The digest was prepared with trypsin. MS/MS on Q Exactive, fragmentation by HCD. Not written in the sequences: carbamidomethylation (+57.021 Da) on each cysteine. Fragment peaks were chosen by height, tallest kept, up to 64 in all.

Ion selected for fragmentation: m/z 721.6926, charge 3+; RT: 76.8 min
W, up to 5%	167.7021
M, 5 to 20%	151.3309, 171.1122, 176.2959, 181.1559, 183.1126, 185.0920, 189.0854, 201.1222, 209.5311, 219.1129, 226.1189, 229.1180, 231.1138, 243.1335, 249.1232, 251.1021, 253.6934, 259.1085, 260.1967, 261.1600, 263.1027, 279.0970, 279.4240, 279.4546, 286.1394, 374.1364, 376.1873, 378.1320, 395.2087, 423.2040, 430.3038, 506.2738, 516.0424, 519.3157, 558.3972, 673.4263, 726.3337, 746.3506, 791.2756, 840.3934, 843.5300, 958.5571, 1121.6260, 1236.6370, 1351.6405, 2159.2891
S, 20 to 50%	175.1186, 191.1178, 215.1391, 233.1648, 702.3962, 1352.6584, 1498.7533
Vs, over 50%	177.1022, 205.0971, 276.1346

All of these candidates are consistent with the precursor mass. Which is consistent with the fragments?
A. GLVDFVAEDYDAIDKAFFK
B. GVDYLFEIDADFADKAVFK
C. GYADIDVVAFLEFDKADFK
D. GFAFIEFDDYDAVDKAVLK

The answer is GFAFIEFDDYDAVDKAVLK, option D.

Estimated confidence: 99%
Labelled peaks:
- 171.1122: int. AV
- 177.1022: a2
- 191.1178: int. FA-CO
- 205.0971: b2
- 215.1391: int. IE-CO
- 219.1129: int. FA
- 233.1648: int. FI-CO
- 243.1335: int. IE
- 251.1021: int. DY-CO
- 260.1967: y2
- 261.1600: int. FI
- 263.1027: int. FD
- 276.1346: b3
- 279.0970: int. DY
- 286.1394: int. DAV
- 378.1320: int. FDD
- 395.2087: a4
- 423.2040: b4
- 430.3038: y4
- 558.3972: y5
- 673.4263: y6
- 843.5300: y8
- 958.5571: y9
- 1121.6260: y10
- 1236.6370: y11
- 1498.7533: y13